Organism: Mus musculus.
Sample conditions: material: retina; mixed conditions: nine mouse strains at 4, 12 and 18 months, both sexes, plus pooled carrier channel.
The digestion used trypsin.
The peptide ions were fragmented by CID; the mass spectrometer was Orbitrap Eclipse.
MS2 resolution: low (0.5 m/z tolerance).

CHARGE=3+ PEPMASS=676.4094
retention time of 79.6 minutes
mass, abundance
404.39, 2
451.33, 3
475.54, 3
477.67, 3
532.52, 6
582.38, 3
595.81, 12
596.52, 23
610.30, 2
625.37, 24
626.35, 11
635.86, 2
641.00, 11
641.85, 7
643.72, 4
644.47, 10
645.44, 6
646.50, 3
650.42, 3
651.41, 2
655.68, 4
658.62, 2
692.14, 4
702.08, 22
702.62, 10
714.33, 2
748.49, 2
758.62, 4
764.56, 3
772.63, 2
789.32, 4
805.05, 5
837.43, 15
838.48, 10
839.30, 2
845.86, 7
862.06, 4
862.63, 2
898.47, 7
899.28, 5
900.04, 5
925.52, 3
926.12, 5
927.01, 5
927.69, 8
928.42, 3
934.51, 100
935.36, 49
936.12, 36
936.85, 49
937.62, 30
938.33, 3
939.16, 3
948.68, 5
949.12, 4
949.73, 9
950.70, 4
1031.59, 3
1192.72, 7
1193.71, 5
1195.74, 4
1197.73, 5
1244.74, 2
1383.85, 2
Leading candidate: [+304.2071]-NLILK[+304.2071]PDSSLYR
Confidence in the match: almost certain
PTMs: a TMTpro tag on the N-terminus and a TMTpro tag on K5; Monoisotopic mass: 2026.2072 Da; Mass error: -0.4 ppm; Matched intensity: 21%; Bonds covered: 8 of 11; Protein match: Regulator of G-protein signaling 9 (Rgs9, O54828); Residues: 91-102; Protein's organism: Mus musculus; Order not fixed by the main ion series: L10-R12
What each peak is:
- 451.33: y3 +LYR
- 625.37: y5 +SS
- 837.43: y7 +PD
- 692.14: y9^2+ +LK[+304.2071]
- 748.49: y10^2+ +I
- 805.05: y11^2+ +L
- 532.52: b2 +[+304.2071]-NL
- 758.62: b4 +IL
- 595.81: b5^2+ +K[+304.2071]
- 644.47: b6^2+ +P
- 702.08: b7^2+ +D
- 626.35: y5 iso1
- 838.48: y7 iso1